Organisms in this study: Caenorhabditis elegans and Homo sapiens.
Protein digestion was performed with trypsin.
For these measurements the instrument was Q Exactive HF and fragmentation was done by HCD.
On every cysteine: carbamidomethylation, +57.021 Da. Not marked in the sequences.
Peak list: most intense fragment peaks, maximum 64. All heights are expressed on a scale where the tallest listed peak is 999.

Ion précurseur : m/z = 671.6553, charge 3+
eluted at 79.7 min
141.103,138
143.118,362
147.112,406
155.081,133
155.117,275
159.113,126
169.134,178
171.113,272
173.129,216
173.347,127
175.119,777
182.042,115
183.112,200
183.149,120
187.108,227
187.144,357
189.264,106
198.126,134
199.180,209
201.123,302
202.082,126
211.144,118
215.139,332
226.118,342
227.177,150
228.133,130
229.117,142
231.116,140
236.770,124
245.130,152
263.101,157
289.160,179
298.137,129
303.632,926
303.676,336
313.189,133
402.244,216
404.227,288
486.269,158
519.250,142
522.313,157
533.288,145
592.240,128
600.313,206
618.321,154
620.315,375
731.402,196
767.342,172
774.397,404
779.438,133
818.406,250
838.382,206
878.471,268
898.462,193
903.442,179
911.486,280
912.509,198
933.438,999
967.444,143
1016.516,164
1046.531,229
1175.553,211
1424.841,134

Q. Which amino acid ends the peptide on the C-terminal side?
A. It is arginine (R).

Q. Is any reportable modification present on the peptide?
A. The answer is yes: oxidation on M12.

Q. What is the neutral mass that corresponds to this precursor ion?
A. In daltons, 2011.944, from (m/z − 1.00728) × 3.

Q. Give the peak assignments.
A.
m/z 175.119: y1
m/z 289.160: y2
m/z 402.244: y3
m/z 533.288: y4
m/z 620.315: y5
m/z 767.342: y6
m/z 838.382: y7
m/z 967.444: y8
m/z 486.269: b4
m/z 600.313: b5
m/z 818.406: b7
m/z 933.438: b8
m/z 1046.531: b9
m/z 1175.553: b10
m/z 1016.516: y9-CH4SO

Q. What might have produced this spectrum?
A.
- RLSENAFDLEAM[+15.9949]SMLNR, 0.99

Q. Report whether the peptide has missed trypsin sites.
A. The missed-cleavage count is 1, with no cut after R1.

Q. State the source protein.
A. Protein SON (SON, P18583, Homo sapiens), residues 2236 to 2252.

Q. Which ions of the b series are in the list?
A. b4, b5, b7, b8, b9 and b10.